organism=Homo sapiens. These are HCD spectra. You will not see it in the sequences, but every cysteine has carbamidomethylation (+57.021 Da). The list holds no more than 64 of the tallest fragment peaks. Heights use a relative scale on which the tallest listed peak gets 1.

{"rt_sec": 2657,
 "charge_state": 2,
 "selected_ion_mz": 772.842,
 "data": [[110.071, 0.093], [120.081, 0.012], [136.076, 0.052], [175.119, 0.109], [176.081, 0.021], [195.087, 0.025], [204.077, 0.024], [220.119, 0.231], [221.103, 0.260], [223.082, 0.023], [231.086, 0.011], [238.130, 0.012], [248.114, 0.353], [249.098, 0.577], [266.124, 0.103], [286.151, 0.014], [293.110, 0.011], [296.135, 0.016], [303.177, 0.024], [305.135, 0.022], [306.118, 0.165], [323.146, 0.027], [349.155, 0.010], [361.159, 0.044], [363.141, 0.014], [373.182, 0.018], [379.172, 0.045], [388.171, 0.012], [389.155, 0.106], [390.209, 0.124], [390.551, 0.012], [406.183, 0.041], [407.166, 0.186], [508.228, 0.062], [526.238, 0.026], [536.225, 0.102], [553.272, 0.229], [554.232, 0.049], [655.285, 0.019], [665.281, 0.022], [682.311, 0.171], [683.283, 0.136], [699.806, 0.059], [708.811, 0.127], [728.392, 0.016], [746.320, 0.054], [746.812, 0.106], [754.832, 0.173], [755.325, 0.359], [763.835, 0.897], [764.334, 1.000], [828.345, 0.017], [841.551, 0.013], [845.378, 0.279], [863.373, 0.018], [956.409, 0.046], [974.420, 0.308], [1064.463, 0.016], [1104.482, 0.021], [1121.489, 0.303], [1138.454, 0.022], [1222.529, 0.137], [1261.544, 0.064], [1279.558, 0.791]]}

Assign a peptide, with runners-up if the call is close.
  QHGTFEYEYSQR [99%]

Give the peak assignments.
precursor-NH3²⁺ (764.334), precursor-H2O²⁺ (763.835), y10 (1279.558), b2-NH3 (249.098), b2-H2O (248.114), y7 (974.420), y8 (1121.489), y6 (845.378), y4 (553.272), b4-NH3 (407.166), y5 (682.311), b3-NH3 (306.118), y9 (1222.529), b6-NH3 (683.283), y11²⁺ (708.811), y3 (390.209), y1 (175.119), b2 (266.124), imm H (110.071), y10-H2O (1261.544), y11-H2O²⁺ (699.806), imm Y (136.076), b5-NH3 (554.232), y7-H2O (956.409), b4-H2O (406.183), b3 (323.146), int HG (195.087), y2 (303.177), b3-H2O (305.135), b9-NH3 (1138.454), y3-NH3 (373.182), b7 (863.373), y6-NH3 (828.345), int HGT (296.135), y2-NH3 (286.151), a2 (238.130), imm F (120.081)

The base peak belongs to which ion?
The ion precursor-NH3²⁺ accounts for m/z 764.334: the whole peptide after loss of ammonia.

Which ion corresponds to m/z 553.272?
m/z 553.272 is identified as y4, representing the last 4 residues (YSQR), charge 1+.

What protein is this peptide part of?
Splicing factor, proline- and glutamine-rich (SFPQ, P23246), residues 482 to 493.